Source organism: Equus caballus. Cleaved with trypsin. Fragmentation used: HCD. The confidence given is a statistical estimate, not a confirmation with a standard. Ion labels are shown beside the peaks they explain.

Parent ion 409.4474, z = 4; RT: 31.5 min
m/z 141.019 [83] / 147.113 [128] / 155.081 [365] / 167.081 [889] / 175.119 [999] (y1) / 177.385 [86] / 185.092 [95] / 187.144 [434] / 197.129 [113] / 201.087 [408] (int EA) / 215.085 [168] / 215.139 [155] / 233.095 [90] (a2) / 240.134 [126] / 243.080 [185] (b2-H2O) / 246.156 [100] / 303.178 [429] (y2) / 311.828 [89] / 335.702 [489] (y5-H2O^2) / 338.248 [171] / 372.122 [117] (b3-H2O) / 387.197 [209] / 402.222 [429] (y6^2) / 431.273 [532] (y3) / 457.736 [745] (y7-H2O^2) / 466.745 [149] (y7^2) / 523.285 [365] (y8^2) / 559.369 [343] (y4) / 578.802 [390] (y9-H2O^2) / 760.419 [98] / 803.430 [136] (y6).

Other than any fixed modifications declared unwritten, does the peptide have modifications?
None to report.

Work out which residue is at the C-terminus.
It is arginine (R).

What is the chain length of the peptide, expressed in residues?
It contains 13 residues.

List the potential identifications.
EMEAELEDEKKQR
Probability correct: 0.99

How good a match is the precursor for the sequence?
Computed m/z 409.4477, giving -0.8 ppm error.